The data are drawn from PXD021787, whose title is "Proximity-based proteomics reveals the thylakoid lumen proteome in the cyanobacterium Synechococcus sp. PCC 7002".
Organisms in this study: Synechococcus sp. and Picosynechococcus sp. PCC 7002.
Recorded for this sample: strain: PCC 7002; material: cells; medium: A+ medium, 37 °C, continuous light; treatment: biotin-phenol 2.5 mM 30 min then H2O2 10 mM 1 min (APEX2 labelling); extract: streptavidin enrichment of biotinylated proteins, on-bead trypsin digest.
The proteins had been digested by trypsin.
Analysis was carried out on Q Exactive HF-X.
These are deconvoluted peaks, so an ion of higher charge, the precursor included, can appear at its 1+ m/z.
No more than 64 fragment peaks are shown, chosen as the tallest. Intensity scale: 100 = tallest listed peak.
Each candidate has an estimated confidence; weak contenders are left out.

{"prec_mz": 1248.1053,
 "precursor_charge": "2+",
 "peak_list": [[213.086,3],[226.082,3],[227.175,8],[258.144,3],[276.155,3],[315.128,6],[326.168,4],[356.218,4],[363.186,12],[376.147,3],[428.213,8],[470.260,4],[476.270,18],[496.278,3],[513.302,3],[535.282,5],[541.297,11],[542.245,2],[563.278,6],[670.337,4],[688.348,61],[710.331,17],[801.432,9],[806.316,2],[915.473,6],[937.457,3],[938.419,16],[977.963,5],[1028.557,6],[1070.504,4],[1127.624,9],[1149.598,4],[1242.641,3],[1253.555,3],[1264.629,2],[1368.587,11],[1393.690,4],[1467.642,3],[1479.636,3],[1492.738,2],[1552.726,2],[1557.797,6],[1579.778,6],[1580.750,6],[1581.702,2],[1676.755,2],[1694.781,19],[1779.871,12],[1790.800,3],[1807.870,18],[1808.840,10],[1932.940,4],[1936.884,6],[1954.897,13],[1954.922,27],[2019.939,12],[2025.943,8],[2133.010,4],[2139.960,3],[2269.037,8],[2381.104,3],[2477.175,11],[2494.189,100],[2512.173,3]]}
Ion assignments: internal PD at 213.086, b2 at 227.175, y2-H2O at 258.144, y2 at 276.155, internal ENA at 315.128, internal IPD at 326.168, b3 at 356.218, y3 at 363.186, internal PYD at 376.147, internal IENA at 428.213, b4 at 470.260, y4 at 476.270, a5 at 513.302, b5 at 541.297, internal PDLSE at 542.245, y6-H2O at 670.337, y6 at 688.348, y7 at 801.432, y8 at 915.473, y17 2+ at 977.963, y9 at 1028.557, y19 2+ at 1070.504, y10 at 1127.624, y11 at 1242.641, b11 at 1253.555, b12 at 1368.587, y12 at 1393.690, b13 at 1467.642, y13 at 1492.738, y14 at 1579.778, b14 at 1580.750, b15-H2O at 1676.755, b15 at 1694.781, a16 at 1779.871, b16 at 1807.870, y17-H2O at 1936.884, y17 at 1954.922, b18 at 2019.939, y18 at 2025.943, b19 at 2133.010, y20 at 2269.037
Proposed peptide: IIENAPYDSVEDVLNIPDLSEK with a sodium ion in place of a proton (+21.982 Da); the site is not settled
Confidence in the match: strong